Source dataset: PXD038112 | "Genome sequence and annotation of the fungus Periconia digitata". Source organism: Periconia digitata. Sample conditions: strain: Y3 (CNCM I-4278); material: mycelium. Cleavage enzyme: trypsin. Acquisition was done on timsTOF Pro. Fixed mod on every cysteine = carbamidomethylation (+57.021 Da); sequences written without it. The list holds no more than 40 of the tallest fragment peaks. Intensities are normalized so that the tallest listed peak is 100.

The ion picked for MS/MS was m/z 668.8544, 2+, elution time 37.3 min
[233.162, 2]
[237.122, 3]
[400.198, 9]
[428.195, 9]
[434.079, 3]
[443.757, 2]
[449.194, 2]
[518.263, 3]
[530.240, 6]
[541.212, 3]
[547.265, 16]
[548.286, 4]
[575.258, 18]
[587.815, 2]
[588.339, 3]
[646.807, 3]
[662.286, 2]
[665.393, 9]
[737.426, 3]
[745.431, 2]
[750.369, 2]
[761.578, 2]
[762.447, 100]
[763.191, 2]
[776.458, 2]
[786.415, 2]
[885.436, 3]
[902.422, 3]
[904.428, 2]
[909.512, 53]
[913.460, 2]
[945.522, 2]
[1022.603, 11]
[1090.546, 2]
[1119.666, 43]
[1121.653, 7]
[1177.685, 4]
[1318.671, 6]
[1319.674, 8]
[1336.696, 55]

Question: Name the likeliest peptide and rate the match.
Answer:
1. CGPLFPLTYIR [0.99]

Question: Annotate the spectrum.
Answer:
400.198 a4
428.195 b4
547.265 a5
575.258 b5
588.339 internal-PLTYI
665.393 y5
745.431 y6-17
762.447 y6
909.512 y7
1022.603 y8
1119.666 y9
1336.696 precursor

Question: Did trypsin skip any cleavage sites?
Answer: Missed cleavages: none.

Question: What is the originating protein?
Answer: EthD domain-containing protein (PDIGIT_LOCUS5748, A0A9W4XIC2), residues 100 to 110.

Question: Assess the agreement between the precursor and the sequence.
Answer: -5.0 ppm, based on a calculated m/z of 668.8577.